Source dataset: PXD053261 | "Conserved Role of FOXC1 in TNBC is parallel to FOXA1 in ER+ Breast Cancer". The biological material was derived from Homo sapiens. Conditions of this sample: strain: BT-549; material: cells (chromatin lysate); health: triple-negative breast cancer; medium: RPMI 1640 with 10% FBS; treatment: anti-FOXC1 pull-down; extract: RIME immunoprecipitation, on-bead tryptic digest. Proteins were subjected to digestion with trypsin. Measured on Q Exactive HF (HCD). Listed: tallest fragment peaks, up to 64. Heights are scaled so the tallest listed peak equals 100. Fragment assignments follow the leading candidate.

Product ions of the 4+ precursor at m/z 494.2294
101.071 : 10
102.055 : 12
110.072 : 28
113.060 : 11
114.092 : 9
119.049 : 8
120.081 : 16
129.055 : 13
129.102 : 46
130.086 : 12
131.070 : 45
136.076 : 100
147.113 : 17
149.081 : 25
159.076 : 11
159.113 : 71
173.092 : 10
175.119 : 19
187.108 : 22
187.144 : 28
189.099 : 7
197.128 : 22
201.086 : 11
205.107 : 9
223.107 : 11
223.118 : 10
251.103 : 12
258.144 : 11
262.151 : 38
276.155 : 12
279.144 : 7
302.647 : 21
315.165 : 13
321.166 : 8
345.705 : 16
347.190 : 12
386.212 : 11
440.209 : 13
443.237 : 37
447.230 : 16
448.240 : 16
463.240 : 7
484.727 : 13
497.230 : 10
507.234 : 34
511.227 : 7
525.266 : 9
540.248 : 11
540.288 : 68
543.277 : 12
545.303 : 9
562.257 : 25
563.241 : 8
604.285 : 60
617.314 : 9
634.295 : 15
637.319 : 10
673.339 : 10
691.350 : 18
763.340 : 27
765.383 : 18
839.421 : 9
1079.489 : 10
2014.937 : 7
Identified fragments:
175.12: y1 +R
507.23: y5
604.29: y6 +P
302.65: y6^2
187.11: b2 +SV
440.21: b8^2
1079.49: b10 +AE
540.25: b10^2
386.21: y4-CH4SO
443.24: y5-CH4SO
540.29: y6-CH4SO
159.11: a2
634.30: int PAHAEQ
101.07: immonium Q
102.06: immonium E
110.07: immonium H
136.08: immonium Y
Assignment: SVYSHPAHAEQYPGGM[+15.9949]AR
Estimated probability: 90%
Calculated monoisotopic mass: 1972.8850 Da | Precursor error: +1.8 ppm | Explained intensity: 44% | Backbone bonds with an ion: 6 of 17 | Source protein: Forkhead box protein C1 (FOXC1, Q12948) | Protein's organism: Homo sapiens | Precursor neutral mass: 1972.888 Da | Order not fixed by the main ion series: S1-V2, Y3-H8, A9-E10, Q11-Y12, G14-A17